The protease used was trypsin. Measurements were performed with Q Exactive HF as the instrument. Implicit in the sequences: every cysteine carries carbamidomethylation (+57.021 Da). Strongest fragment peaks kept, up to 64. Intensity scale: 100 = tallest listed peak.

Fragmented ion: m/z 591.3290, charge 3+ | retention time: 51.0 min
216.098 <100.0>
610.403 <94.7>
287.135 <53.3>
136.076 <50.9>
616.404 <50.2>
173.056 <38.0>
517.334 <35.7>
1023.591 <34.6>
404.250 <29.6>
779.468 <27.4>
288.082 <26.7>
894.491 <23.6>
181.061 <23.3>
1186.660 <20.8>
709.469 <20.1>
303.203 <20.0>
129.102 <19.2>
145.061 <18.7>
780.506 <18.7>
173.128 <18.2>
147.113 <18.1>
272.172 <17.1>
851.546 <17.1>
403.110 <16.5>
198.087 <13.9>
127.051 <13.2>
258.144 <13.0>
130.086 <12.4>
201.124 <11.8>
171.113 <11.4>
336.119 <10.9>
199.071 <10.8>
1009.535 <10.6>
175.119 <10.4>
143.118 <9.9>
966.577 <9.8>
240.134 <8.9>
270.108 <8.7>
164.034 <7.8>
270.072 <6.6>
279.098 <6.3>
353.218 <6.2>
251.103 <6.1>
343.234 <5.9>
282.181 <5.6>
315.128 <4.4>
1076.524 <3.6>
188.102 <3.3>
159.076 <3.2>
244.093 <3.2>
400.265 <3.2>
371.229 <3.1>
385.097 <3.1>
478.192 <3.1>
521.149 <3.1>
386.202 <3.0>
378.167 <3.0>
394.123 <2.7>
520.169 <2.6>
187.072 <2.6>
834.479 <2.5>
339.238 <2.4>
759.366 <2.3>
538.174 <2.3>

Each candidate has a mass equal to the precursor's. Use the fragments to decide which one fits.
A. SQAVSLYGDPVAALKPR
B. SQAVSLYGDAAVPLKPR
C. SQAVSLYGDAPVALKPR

B: SQAVSLYGDAAVPLKPR. b and y ions with a match: 10 for A, 13 for B and 11 for C.

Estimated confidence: 99%
Assignments: Y immonium (136.076); internal AV-CO (143.118); internal DA-CO (159.076); internal AV (171.113); internal SL-CO (173.128); y1 (175.119); internal DA (187.072); a2 (188.102); b2-H2O (198.087); b2-NH3 (199.071); internal SL (201.124); b2 (216.098); internal AVS-H2O (240.134); internal GDA (244.093); internal AVS (258.144); b3-NH3 (270.108); y2 (272.172); b3 (287.135); internal GDAA (315.128); internal YGD (336.119); internal PLK (339.238); internal AVSL (371.229); b4 (386.202); y3 (400.265); y5 (610.403); y6 (709.469); y7 (780.506); y8 (851.546); y9 (966.577); y10 (1023.591); y11 (1186.660)
Likely co-fragmented peptide: DGDDYVLTGVK, charge 2, m/z 591.29; its peaks: y1 (147.113); b2 (173.056); b3 (288.082); y3 (303.203); b4 (403.110); y4 (404.250); y5 (517.334); y6 (616.404); y7 (779.468); y8 (894.491)